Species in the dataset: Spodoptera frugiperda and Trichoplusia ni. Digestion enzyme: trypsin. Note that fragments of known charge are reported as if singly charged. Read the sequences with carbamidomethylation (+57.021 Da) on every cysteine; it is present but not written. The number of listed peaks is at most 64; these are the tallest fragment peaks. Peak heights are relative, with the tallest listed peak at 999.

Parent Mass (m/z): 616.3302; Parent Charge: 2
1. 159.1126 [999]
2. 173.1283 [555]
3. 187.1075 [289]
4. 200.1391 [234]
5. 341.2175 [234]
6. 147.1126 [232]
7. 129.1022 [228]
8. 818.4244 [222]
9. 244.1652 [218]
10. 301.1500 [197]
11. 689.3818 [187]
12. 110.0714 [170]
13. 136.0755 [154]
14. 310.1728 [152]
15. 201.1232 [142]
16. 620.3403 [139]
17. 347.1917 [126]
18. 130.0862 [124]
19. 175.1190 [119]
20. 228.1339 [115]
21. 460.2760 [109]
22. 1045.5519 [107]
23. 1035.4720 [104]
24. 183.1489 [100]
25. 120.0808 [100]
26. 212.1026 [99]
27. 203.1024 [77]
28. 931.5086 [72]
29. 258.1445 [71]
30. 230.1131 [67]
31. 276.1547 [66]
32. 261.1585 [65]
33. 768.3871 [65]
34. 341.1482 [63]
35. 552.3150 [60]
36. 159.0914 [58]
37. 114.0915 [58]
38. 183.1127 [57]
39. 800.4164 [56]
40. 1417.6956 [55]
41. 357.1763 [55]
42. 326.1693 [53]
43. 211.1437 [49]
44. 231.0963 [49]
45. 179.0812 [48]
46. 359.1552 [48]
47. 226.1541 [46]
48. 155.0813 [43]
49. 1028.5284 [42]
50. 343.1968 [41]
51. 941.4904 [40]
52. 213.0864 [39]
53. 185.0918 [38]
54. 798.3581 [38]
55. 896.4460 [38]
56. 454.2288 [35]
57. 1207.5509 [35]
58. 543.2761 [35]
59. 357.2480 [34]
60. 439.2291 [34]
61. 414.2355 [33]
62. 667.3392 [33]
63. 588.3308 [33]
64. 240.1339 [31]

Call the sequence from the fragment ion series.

The 2+ precursor ion, m/z 616.3302, has neutral mass 1230.646 Da.

Start at 19.018 (water plus a proton) and follow the y series from the C-terminus:
y1 147.1126: +128.0948 = K
y2 276.1547: +129.0421 = E
y3 347.1917: +71.0370 = A
y4 460.2760: +113.0843 = L/I
y5 588.3308: +128.0548 = Q
y6 689.3818: +101.0510 = T
y7 818.4244: +129.0426 = E
y8 931.5086: +113.0842 = L/I
y9 1045.5519: +114.0433 = N
Between the last y ion and the whole peptide (MH+): 186.10 = possibly S + V (order not shown)

Take a proton (1.007) as the start and read the b series from the N-terminus:
b2 187.1075: +186.1002 = possibly S + V (order not shown)
b3 301.1500: +114.0425 = N
b4 414.2355: +113.0855 = L/I
b5 543.2761: +129.0406 = E

Reading, N- to C-terminus: <gap 186.1002>NLETQLAEK (unresolved stretches are given as masses). Mass does not tell L from I, so L stands for either.

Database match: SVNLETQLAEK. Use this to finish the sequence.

SV accounts for the 186.1002 gap (calc. 186.100).
The peptide's calculated mass is 1230.646 Da.

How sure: secure, 99%
Fragment annotation: y1+ (147.1126), y2+ (276.1547), y3+ (347.1917), y4+ (460.2760), y5+ (588.3308), y6+ (689.3818), y7+ (818.4244), y8+ (931.5086), y9+ (1045.5519), b2+ (187.1075), b3+ (301.1500), b4+ (414.2355), b5+ (543.2761), y1-H2O+ (129.1022), y1-NH3+ (130.0862), y2-H2O+ (258.1445), y7-H2O+ (800.4164), y9-NH3+ (1028.5284), a2+ (159.1126), NL-CO internal (200.1391), ET-CO internal (203.1024), TQ-H2O internal (212.1026), ET-H2O internal (213.0864), NL internal (228.1339), TQ internal (230.1131), ET internal (231.0963), TQL internal (343.1968), NLE internal (357.1763), ETQ internal (359.1552)